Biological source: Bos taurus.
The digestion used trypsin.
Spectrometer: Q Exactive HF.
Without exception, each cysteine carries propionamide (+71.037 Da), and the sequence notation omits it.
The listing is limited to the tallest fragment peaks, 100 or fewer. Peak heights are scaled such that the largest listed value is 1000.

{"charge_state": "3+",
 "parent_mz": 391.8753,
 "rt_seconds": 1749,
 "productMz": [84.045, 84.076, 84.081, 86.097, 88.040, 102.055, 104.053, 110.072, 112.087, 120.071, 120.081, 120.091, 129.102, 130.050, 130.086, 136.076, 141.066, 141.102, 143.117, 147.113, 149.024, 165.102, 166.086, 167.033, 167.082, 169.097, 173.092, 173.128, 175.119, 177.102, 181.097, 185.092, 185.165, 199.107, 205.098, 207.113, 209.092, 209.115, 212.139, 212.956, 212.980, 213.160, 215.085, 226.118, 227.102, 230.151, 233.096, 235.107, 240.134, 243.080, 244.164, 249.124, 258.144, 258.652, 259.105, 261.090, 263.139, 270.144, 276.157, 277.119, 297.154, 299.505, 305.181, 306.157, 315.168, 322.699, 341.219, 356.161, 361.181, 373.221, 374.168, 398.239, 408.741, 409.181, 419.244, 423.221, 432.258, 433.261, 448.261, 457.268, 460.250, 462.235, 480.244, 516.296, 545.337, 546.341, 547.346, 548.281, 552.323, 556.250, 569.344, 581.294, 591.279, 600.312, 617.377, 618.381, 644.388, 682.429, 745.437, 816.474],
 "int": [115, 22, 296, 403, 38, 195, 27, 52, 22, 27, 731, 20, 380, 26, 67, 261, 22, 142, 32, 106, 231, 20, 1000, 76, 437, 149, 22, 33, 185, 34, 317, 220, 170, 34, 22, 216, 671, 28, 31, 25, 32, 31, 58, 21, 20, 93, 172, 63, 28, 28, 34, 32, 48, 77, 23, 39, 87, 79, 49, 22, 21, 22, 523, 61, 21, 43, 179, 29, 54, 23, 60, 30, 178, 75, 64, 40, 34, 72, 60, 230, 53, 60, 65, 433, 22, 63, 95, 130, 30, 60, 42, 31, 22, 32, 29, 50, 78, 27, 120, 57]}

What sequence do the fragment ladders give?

The precursor at m/z 391.8753 with charge 3+ has a neutral mass of 1172.604 Da.

y ions, from the C-terminus, starting at water plus a proton (19.018):
y1 175.119: +156.101 = R
y2 306.157: +131.038 = M
y3 419.244: +113.087 = L/I
y4 516.296: +97.052 = P
y5 644.388: +128.092 = K
y6 745.437: +101.049 = T
y7 816.474: +71.037 = A
Delta (MH+ - last y): 357.14 = a gap (residues unknown)

From these steps alone: (357.14 Da)ATKPLMR. I and L are not distinguished.

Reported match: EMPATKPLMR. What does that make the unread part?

- EMP: calculated 357.136, observed 357.14
The whole peptide comes to 1172.605 Da, against 1172.604 measured.

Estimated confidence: confident
Peak annotations: 175.119 (y1) | 306.157 (y2) | 419.244 (y3) | 516.296 (y4) | 258.652 (y4 2+) | 644.388 (y5) | 322.699 (y5 2+) | 745.437 (y6) | 373.221 (y6 2+) | 816.474 (y7) | 408.741 (y7 2+) | 457.268 (y8 2+) | 305.181 (y8 3+) | 261.090 (b2) | 448.261 (y8-H2O 2+) | 243.080 (b2-H2O) | 102.055 (a1) | 233.096 (a2) | 270.144 (PAT internal) | 398.239 (PATK internal) | 84.045 (E-H2O immonium) | 84.081 (K-NH3 immonium) | 86.097 (L/I immonium) | 104.053 (M immonium) | 112.087 (R-NH3 immonium)